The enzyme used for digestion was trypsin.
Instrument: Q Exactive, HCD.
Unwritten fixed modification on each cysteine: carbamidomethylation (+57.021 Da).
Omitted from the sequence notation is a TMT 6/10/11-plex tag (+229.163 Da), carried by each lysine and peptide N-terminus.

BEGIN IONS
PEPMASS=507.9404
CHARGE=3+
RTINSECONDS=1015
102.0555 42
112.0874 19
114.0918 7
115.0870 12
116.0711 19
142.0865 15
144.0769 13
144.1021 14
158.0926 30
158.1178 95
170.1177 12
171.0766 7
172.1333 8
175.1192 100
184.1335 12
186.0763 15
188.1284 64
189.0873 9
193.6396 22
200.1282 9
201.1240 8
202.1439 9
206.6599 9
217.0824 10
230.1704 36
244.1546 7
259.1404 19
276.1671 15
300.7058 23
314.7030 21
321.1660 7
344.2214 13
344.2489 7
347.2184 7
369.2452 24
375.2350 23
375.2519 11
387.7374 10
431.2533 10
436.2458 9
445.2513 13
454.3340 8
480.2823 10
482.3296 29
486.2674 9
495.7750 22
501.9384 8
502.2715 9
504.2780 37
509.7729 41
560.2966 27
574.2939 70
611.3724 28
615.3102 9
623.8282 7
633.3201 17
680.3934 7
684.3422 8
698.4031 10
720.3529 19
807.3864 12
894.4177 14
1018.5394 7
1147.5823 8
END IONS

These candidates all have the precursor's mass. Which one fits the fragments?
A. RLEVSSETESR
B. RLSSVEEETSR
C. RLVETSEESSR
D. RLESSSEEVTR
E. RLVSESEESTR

Candidate D. Matched b and y ions stand at 4 for A, 2 for B, 2 for C, 16 for D and 4 for E.

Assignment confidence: very high
Peak identities:
y1	175.1192
y2	276.1671
y3	375.2350
y4	504.2780
y5	633.3201
y6	720.3529
y7	807.3864
y8	894.4177
b1^2	193.6396
b3^2	314.7030
b6^2	445.2513
b7	1018.5394
b7^2	509.7729
b8	1147.5823
b8^2	574.2939
b9^2	623.8282
y1-17	158.0926
y2-17	259.1404
y4-18	486.2674
y5-18	615.3102
b2-17	482.3296
b3-17	611.3724
b4-17	698.4031
b6-18^2	436.2458
prec-18^3	501.9384
int. ES-28	189.0873
int. VT	201.1240
int. ES	217.0824
E immonium	102.0555
R-17 immonium	112.0874
cleaved tag	230.1704
prec-18^3 isotope	502.2715